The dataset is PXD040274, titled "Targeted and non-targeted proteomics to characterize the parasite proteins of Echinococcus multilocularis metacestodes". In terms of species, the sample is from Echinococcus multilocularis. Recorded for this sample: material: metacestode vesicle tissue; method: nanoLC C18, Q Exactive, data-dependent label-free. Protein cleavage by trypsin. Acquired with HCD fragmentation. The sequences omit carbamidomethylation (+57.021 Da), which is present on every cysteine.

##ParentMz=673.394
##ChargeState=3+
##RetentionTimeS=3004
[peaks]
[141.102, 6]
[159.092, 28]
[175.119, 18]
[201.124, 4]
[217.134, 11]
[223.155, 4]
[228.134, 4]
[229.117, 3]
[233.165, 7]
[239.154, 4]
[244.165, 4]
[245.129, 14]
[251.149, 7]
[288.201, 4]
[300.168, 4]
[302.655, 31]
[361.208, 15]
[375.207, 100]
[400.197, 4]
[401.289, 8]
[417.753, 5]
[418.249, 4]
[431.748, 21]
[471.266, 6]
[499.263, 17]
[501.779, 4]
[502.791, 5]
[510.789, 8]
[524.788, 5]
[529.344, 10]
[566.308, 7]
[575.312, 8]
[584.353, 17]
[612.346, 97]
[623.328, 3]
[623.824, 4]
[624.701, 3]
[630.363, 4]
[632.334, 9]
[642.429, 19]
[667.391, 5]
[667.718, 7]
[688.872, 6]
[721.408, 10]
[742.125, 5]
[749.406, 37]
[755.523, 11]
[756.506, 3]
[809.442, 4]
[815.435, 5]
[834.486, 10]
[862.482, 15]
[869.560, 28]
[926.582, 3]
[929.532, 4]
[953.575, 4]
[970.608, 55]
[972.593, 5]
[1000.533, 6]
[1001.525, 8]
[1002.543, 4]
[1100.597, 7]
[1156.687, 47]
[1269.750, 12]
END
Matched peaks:
y(1)+ +R	175.119
y(2)+ +L	288.201
y(3)+ +L	401.289
y(4)+ +Q	529.344
y(5)+ +L	642.429
y(6)+ +L	755.523
y(7)+ +N	869.560
y(8)+ +T	970.608
y(9)+ +W	1156.687
y(10)+ +L	1269.750
b(3)+ +REN	400.197
b(4)+ +V	499.263
b(5)+ +L	612.346
b(6)+ +H	749.406
b(6)++	375.207
b(7)+ +L	862.482
b(7)++	431.748
b(8)++ +W	524.788
b(9)++ +T	575.312
b(10)++ +N	632.334
b(11)++ +L	688.872
b(13)++ +LQ	809.442
y(8)-NH3+	953.575
b(9)-H2O++	566.308
b(10)-H2O++	623.328
b(10)-NH3++	623.824
a(4)+	471.266
a(5)+	584.353
a(6)+	721.408
prec-H2O+++	667.391
prec-NH3+++	667.718
LH-CO internal	223.155
NL internal	228.134
LH internal	251.149
imm W	159.092
Ranked matches:
* RENVLHLWTNLLQLLR - 99%
Mods: none
Molecular formula: C92H152N28O23
Calculated mass: 2017.1585 Da
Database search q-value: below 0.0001
Protein: Spectrin beta chain (EmuJ_000849000, A0A068YF82)
Location: 489-504
Taxon: Echinococcus multilocularis
Observed mass: 2017.160 Da